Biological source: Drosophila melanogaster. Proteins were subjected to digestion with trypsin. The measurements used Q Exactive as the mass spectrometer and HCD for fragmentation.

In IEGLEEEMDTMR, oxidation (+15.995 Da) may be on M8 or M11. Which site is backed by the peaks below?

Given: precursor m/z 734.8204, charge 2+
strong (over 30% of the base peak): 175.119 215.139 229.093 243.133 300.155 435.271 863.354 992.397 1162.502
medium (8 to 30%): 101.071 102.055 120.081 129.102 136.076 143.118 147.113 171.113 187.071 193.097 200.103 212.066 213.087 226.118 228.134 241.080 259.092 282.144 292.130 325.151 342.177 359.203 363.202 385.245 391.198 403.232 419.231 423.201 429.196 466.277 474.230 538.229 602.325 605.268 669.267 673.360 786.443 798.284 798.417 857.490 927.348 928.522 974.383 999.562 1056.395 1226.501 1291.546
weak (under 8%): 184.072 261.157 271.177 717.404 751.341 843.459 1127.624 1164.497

Modification site M11, peptide IEGLEEEMDTM(+15.99)R. What is seen for y3+ at 423.201 and y4+ at 538.229 fits M11 and does not fit M8.

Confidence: 0.99
Identified fragments:
y1+	175.119
y3+	423.201
y4+	538.229
y5+	669.267
y7+	927.348
y8+	1056.395
y10+	1226.501
b2+	243.133
b3+	300.155
y3-CH4SO+	359.203
y4-CH4SO+	474.230
y5-CH4SO+	605.268
y7-CH4SO+	863.354
y8-CH4SO+	992.397
y10-CH4SO+	1162.502
y11-CH4SO+	1291.546
b3-H2O+	282.144
a2+	215.139
internal EGLE	429.196
imm E	102.055